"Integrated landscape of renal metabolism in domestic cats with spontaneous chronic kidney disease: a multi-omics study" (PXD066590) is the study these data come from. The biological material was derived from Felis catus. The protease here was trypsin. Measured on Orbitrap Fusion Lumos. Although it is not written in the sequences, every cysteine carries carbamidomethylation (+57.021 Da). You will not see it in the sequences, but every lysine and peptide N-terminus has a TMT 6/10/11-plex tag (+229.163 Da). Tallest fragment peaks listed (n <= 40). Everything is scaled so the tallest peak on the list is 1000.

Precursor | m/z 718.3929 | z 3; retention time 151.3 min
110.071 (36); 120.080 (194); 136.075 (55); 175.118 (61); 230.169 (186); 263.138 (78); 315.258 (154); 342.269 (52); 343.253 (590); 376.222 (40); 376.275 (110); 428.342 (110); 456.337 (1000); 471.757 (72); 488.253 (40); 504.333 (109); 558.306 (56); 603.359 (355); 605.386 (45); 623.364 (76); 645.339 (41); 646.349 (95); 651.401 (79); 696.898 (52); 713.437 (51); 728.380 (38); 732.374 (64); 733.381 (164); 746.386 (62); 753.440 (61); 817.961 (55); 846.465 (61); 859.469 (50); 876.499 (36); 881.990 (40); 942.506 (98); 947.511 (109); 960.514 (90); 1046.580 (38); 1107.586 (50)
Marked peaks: imm(F) (120.080), tag ion (230.169), y7 (733.381), y9 (947.511), b7-H2O (942.506), y6 (646.349), b7 (960.514), b5 (746.386), y1 (175.118), y8 (846.465), b3 (558.306), b6 (859.469), b8 (1107.586), b4 (645.339), b5-H2O (728.380), y10 (1046.580)
Rank 1: NVN(deam)STLTFVTLSGELTAR (uncertain, 60%); N(deam)VNSTLTFVTLSGELTAR (outside chance, 35%)
Localization is not certain.
Protein match: Phenazine biosynthesis like protein domain containing (PBLD, A0ABI7ZBV2) | Taxon: Felis catus